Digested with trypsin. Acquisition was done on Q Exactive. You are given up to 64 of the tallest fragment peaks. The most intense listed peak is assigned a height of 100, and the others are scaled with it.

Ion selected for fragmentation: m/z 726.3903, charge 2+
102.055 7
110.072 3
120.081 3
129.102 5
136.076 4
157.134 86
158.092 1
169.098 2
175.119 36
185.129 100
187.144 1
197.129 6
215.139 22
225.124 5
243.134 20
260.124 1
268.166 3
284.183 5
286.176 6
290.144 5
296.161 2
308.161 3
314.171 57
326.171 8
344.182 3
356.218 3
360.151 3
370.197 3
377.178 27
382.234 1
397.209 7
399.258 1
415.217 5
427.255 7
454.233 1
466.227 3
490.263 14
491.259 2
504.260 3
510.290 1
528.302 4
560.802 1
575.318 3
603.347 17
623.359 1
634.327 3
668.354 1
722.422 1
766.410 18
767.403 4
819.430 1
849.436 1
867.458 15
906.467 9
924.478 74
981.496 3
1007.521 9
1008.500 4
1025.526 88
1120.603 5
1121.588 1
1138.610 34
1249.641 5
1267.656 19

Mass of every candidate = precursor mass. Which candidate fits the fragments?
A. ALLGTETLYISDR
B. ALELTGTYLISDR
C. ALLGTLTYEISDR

B: ALELTGTYLISDR. Counting the matched b and y ions gives 9 for A, 17 for B and 7 for C.

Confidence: very strong, 99%
Assigned peaks: y(1) 175.12, y(2) 290.14, y(3) 377.18, y(4) 490.26, y(5) 603.35, y(6) 766.41, y(7) 867.46, y(8) 924.48, y(9) 1025.53, y(10) 1138.61, y(11) 1267.66, y(11)^2+ 634.33, b(2) 185.13, b(3) 314.17, b(4) 427.26, b(5) 528.30, b(8) 849.44, y(1)-17 158.09, y(3)-17 360.15, y(8)-18 906.47, y(8)-17^2+ 454.23, y(9)-18 1007.52, y(9)-17 1008.50, y(9)-18^2+ 504.26, y(10)-18 1120.60, y(10)-17 1121.59, y(10)-18^2+ 560.80, y(11)-18 1249.64, b(3)-18 296.16, b(5)-18 510.29, a(2) 157.13, a(3) 286.18, a(4) 399.26, int(LT-28) 187.14, int(LT-18) 197.13, int(LT) 215.14, int(LE-18) 225.12, int(LE) 243.13, int(TGT) 260.12, int(ELT-18) 326.17, int(ELT) 344.18, int(LEL) 356.22, imm. E 102.06, imm. Y 136.08